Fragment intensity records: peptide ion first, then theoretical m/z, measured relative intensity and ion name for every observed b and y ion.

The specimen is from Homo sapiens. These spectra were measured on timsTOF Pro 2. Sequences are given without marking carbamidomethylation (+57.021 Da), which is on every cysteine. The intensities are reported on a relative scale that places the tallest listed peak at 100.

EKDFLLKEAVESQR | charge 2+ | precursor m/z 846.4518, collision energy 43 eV
[373.172,54%] b3+
[519.252,43%] y4+
[520.240,59%] b4+
[618.321,100%] y5+
[689.358,53%] y6+
[746.408,42%] b6+
[818.400,32%] y7+
[874.503,11%] b7+
[946.495,23%] y8+
[1003.546,39%] b8+
[1059.579,81%] y9+
[1173.651,24%] b10+
[1302.694,23%] b11+
[1319.732,38%] y11+
[1434.759,19%] y12+

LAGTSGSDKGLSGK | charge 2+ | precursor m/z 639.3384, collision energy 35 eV
[461.272,52%] y5+
[704.394,55%] y7+
[817.405,77%] b9+
[848.447,22%] y9+
[935.479,100%] y10+
[1036.527,52%] y11+
[1093.548,84%] y12+

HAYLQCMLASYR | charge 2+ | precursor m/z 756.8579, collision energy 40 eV
[209.103,99%] b2+
[338.182,64%] y2+
[372.167,77%] b3+
[425.214,68%] y3+
[485.251,53%] b4+
[496.251,73%] y4+
[609.336,80%] y5+
[613.309,60%] b5+
[740.376,42%] y6+
[773.340,42%] b6+
[900.407,91%] y7+
[1028.465,100%] y8+
[1088.502,82%] b9+
[1141.549,67%] y9+
[1175.534,22%] b10+
[1304.613,75%] y10+
[1375.650,74%] y11+

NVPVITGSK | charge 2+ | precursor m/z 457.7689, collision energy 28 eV
[214.119,58%] b2+
[234.145,41%] y2+
[291.166,29%] y3+
[392.214,78%] y4+
[505.298,89%] y5+
[604.366,87%] y6+
[701.419,100%] y7+

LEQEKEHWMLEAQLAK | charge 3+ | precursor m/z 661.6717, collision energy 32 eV
[243.134,46%] b2+
[447.719,60%] b7++
[530.330,44%] y5+
[540.759,48%] b8++
[545.292,68%] y9++
[606.279,50%] b9++
[659.372,45%] y6+
[662.821,100%] b10++
[727.343,60%] b11++
[757.373,7%] b6+
[762.861,41%] b12++
[772.456,56%] y7+
[806.911,37%] y13++
[826.891,63%] b13++
[870.941,37%] y14++
[883.433,61%] b14++
[894.432,34%] b7+
[903.497,54%] y8+
[935.462,60%] y15++
[1080.511,38%] b8+
[1089.576,44%] y9+
[1355.678,13%] y11+

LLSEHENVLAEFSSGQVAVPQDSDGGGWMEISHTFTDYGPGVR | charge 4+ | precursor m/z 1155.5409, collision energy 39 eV
[823.394,6%] b7+
[920.957,60%] b17++
[1006.010,42%] b19++
[1035.547,26%] b9+
[1305.072,100%] y24++
[1354.606,48%] y25++
[1390.125,52%] y26++

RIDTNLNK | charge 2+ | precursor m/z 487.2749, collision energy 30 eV
[261.156,34%] y2+
[374.240,22%] y3+
[385.219,29%] b3+
[486.267,9%] b4+
[488.283,54%] y4+
[589.330,15%] y5+
[600.310,100%] b5+
[704.357,21%] y6+
[713.394,61%] b6+
[817.441,13%] y7+
[827.437,51%] b7+